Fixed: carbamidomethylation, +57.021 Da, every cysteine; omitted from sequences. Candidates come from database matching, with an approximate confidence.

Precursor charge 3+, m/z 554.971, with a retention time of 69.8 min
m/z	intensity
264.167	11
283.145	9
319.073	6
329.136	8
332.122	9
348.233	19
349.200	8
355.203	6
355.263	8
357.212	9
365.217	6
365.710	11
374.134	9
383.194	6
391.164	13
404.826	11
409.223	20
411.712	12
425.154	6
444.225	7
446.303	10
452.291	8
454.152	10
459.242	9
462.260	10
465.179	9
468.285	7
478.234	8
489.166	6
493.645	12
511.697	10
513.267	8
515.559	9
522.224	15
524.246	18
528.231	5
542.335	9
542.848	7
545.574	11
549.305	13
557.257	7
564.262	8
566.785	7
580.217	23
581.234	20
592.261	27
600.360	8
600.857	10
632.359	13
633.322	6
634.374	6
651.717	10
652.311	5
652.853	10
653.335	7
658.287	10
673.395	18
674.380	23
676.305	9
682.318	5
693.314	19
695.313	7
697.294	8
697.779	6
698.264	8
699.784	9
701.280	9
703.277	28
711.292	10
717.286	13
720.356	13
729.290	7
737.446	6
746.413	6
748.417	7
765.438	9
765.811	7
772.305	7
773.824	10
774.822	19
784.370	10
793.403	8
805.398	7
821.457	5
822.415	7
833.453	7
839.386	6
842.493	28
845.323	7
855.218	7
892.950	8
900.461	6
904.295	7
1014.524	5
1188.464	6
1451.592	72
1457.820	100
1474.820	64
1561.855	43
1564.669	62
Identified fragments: {"y(4)": 446.303, "y(6)": 632.359, "y(7)^2": 365.217, "y(8)": 842.493, "y(10)^2": 542.335, "y(12)^2": 673.395, "y(13)": 1474.820, "y(14)": 1561.855, "b(5)": 580.217, "b(6)": 693.314, "b(8)-NH3^2": 459.242, "b(9)-NH3": 1014.524, "precursor-NH3^3": 549.305, "internal DLK": 357.212, "internal PADV": 383.194}
Best match: TSEFDLKIPADVISK
Confidence: 0.99
Mods: none
Molecular formula: C75H123N17O25
Theoretical neutral mass: 1661.8876 Da
Explained intensity: 21%
Backbone bonds with an ion: 9 of 14
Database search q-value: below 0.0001
Protein: Candidate alpha-glycosidase Glycoside hydrolase family 13 (Fjoh_2593, A5FGP4)
Taxon: Flavobacterium johnsoniae
Precursor neutral mass: 1661.891 Da
Order not shown by the fragments: F4-D5, A10-D11, V12-K15

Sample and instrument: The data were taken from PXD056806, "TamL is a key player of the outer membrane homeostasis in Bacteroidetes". organism=Flavobacterium johnsoniae. Digestion: trypsin. Which instrument? timsTOF Pro.